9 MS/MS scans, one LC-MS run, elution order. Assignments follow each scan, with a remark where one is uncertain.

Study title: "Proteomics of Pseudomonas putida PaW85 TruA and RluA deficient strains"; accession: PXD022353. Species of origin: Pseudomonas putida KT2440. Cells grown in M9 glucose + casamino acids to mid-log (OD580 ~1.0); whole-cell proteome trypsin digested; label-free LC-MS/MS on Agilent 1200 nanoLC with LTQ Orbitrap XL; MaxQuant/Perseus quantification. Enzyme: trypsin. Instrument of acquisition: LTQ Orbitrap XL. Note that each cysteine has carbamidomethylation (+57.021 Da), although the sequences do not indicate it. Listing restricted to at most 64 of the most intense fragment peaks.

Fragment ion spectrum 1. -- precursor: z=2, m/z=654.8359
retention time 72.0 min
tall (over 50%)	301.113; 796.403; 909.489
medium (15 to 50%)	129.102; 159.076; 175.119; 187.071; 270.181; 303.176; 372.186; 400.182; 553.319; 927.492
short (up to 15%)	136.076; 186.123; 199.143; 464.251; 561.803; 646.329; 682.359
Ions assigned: 175.119: y(1), 303.176: y(2), 553.319: y(4), 682.359: y(5), 796.403: y(6), 909.489: y(7), 561.803: y(9)++, 187.071: b(2), 301.113: b(3), 400.182: b(4), 159.076: a(2), 372.186: a(4)
Ranked matches:
1. DANVINQ[+0.9840]HIQR (prob. 90%)
2. DANVIN[+0.9840]QHIQR (prob. 10%)
Formula: C54H89N19O19; Backbone bonds with an ion: 8 of 10; Measured neutral mass: 1307.657 Da

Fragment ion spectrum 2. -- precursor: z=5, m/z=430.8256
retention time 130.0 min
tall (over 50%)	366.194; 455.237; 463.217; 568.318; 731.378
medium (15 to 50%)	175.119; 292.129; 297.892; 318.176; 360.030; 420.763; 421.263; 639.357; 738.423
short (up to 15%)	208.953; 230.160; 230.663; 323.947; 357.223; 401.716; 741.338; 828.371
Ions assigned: 175.119: y(1), 741.338: y(5), 828.371: y(6), 463.217: y(7)++, 357.223: b(3), 568.318: b(5), 639.357: b(6), 738.423: b(7)
Ranked matches:
1. RLSPNAVVAISDPSWENHR at M+2 (prob. 45%)
2. RISPNAVVAISDPSWENHR at M+2 (prob. 45%)
Measured neutral mass: 2149.092 Da (M+2 peak)

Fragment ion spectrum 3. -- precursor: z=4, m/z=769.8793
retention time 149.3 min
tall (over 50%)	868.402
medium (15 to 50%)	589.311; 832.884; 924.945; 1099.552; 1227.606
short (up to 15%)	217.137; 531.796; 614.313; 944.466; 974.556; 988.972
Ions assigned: 531.796: y(8)++, 589.311: y(9)++, 832.884: y(14)++, 868.402: y(15)++, 924.945: y(16)++, 988.972: y(17)++, 944.466: y(25)+++, 1099.552: b(10), 1227.606: b(11), 614.313: b(11)++, 217.137: a(2)
Ranked matches:
1. LMAIREANEAQIAEGADDDRFPVYPQR at M+1 (prob. 90%)
Formula: C132H207N39O44S; Backbone bonds with an ion: 7 of 26; Measured neutral mass: 3075.488 Da (M+1 peak)

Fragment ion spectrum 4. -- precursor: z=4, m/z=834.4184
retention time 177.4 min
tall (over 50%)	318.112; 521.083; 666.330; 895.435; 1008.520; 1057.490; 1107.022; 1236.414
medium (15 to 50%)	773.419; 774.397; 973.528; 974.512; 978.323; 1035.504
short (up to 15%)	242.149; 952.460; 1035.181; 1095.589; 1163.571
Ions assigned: 666.330: y(6), 895.435: y(8), 1008.520: y(9), 242.149: b(2), 1057.490: b(20)++, 1107.022: b(21)++, 1163.571: b(22)++
Ranked matches:
1. IQADNAHLDDKQGVATYTGDVIITQGSMMIK at M+1 (prob. 60%)
2. something else (prob. 40%)
Measured neutral mass: 3333.644 Da (M+1 peak)

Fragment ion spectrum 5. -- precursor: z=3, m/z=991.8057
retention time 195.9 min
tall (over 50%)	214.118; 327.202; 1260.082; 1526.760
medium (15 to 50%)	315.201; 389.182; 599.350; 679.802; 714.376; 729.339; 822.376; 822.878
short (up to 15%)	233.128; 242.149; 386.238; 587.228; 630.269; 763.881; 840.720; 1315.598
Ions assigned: 315.201: y(3), 386.238: y(4), 599.350: y(6), 714.376: y(7), 1526.760: y(15), 763.881: y(15)++, 1260.082: y(24)++, 214.118: b(2), 327.202: b(3), 1315.598: y(25)-NH3++, 242.149: internal LQ, 587.228: internal PMGWD
Ranked matches:
1. NVLQPMGWDAFGMPAENAAMKN[+0.9840]NVAPAK (prob. 75%)
2. NVLQPMGWDAFGMPAENAAMKNN[+0.9840]VAPAK (prob. 10%)
3. something else (prob. 15%)
Measured neutral mass: 2972.395 Da

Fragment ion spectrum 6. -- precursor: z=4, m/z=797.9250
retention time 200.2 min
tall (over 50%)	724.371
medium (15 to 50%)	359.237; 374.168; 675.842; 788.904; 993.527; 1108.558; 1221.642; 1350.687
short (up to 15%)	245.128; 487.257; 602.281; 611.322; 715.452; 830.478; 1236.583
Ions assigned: 1108.558: y(11), 1221.642: y(12), 611.322: y(12)++, 1350.687: y(13), 675.842: y(13)++
Ranked matches:
1. QTGLVVGVEKANLDINKGEICVLMGLSGSGK at M+2 (prob. 25%)
2. QTGLVVGVEKANLDIN[+0.9840]KGEICVLMGLSGSGK at M+1 (prob. 15%)
3. QTGLVVGVEKAN[+0.9840]LDINKGEICVLMGLSGSGK at M+1 (prob. 15%)
4. something else (prob. 45%)
Measured neutral mass: 3187.671 Da (M+2 peak)

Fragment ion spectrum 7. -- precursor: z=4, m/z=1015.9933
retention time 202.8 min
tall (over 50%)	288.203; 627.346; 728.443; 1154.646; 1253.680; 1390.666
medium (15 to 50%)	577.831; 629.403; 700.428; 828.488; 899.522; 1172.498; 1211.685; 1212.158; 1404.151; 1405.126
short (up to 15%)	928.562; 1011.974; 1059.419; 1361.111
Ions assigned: 288.203: y(2), 629.403: y(5), 700.428: y(6), 828.488: y(7), 899.522: y(8), 1253.680: y(11), 627.346: y(11)++, 1059.419: b(10), 1172.498: b(11), 1404.151: b(25)++
Ranked matches:
1. AGADSCRPEDLPEQYGLHDGKYFLSPEQAQAILDLR at M+1 (prob. 60%)
2. something else (prob. 40%)
Measured neutral mass: 4059.944 Da (M+1 peak)

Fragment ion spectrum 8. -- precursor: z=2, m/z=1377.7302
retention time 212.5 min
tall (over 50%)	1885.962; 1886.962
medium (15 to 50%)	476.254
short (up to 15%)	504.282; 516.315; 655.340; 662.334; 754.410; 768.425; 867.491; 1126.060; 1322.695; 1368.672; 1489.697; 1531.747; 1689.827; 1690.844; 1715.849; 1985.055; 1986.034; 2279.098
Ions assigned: 516.315: y(4), 1689.827: y(15), 1885.962: y(17), 655.340: b(7), 768.425: b(8), 867.491: b(9), 1690.844: y(15) isotope, 1886.962: y(17) isotope
Ranked matches:
1. LVEGGAQLVPVGPDVNYQLTADLVER at M+2 (prob. 55%)
2. something else (prob. 45%)
Measured neutral mass: 2753.446 Da (M+2 peak)

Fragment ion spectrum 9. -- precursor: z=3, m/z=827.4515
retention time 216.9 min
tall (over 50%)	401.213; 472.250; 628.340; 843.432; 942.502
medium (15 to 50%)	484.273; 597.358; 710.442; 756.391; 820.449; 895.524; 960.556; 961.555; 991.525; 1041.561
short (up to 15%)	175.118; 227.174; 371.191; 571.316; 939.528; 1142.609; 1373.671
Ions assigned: 175.118: y(1), 401.213: y(3), 472.250: y(4), 571.316: y(5), 628.340: y(6), 756.391: y(7), 843.432: y(8), 942.502: y(9), 1142.609: y(11), 1373.671: y(13), 371.191: b(4), 484.273: b(5), 597.358: b(6), 710.442: b(7), 895.524: b(9), 227.174: internal LL
Ranked matches:
1. LAADLLLGQPLCASLVSQGVAPER at M+2 (prob. 99%)
Formula: C108H184N30O34S; Backbone bonds with an ion: 15 of 23; Measured neutral mass: 2479.333 Da (M+2 peak)